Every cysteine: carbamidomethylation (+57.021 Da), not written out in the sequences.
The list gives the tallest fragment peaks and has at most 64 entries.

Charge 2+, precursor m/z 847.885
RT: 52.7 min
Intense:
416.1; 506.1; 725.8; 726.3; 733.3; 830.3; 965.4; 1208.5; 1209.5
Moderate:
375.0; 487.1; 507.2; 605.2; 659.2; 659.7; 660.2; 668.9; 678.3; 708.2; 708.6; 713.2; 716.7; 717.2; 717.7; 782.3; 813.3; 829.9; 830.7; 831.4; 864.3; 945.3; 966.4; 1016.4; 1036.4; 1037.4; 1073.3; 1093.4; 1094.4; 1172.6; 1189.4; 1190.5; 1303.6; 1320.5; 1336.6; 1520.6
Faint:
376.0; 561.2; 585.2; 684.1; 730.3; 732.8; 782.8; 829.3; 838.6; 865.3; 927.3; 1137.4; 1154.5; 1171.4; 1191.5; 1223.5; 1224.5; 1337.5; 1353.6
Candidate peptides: {"MLNQN(deam)GATMQVMAER": "near certain, 98%"}
Mods: deamidation on N5
Formula: C67H115N21O24S3
Intensity explained: 68%
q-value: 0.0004
Observed mass: 1693.755 Da
Order not fixed by the main ion series: A13-E14
Annotated peaks: 375.0 -> y3+; 506.1 -> y4+; 605.2 -> y5+; 733.3 -> y6+; 864.3 -> y7+; 965.4 -> y8+; 1036.4 -> y9+; 1093.4 -> y10+; 1208.5 -> y11+; 1336.6 -> y12+; 668.9 -> y12++; 725.8 -> y13++; 782.3 -> y14++; 487.1 -> b4+; 659.2 -> b6+; 730.3 -> b7+; 831.4 -> b8+; 1189.4 -> b11+; 1320.5 -> b12+; 1520.6 -> b14+; 585.2 -> b5-NH3+; 713.2 -> b7-NH3+; 813.3 -> b8-H2O+; 945.3 -> b9-NH3+; 1073.3 -> b10-NH3+; 1171.4 -> b11-H2O+; 1303.6 -> b12-NH3+; 376.0 -> y3+ isotope; 507.2 -> y4+ isotope; 865.3 -> y7+ isotope; 966.4 -> y8+ isotope; 1037.4 -> y9+ isotope; 1094.4 -> y10+ isotope; 1190.5 -> b11+ isotope; 1209.5 -> y11+ isotope; 1337.5 -> y12+ isotope

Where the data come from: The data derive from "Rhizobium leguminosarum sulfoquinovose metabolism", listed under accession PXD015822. The specimen is from Rhizobium cf. leguminosarum. Sample details: material: whole cell lysate; treatment: sulfoquinovose. Proteolysis was carried out with trypsin. Instrument used: LTQ Orbitrap Elite. Fragmentation used: CID. Fragments were measured at unit resolution, so match them within 0.5 m/z.